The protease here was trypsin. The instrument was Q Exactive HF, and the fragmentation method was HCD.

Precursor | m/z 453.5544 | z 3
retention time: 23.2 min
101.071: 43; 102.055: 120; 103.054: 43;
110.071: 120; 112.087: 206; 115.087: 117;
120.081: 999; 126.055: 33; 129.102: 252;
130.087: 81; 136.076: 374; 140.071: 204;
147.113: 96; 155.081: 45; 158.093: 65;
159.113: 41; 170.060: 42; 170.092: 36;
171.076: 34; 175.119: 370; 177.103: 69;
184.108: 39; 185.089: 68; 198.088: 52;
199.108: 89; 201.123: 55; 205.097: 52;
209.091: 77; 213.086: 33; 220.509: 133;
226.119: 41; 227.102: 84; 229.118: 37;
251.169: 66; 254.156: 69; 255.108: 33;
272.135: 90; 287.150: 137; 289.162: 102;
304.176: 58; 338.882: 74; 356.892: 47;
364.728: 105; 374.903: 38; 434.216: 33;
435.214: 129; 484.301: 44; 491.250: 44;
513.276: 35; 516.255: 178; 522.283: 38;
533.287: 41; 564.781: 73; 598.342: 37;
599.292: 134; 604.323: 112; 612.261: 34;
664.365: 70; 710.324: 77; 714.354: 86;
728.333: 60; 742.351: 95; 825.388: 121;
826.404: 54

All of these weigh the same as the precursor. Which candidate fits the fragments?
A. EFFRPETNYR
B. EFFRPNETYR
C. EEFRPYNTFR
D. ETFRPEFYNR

Answer D: ETFRPEFYNR. Totals of matched b and y ions: 1 for A, 1 for B, 1 for C and 7 for D.

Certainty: 0.99
Peak assignments:
120.081: imm F
136.076: imm Y
175.119: y1+
112.087: imm R-NH3
516.255: b4-H2O+
599.292: y4+
825.388: y6+
102.055: a1+
289.162: y2+
742.351: b6-H2O+
272.135: y2-NH3+
199.108: int. PE-CO
227.102: int. PE
710.324: y5-H2O+
209.091: int. PE-H2O
564.781: y8++
158.093: y1-NH3+
728.333: y5+
304.176: int. FR
491.250: y7++
434.216: y3-H2O+
213.086: b2-H2O+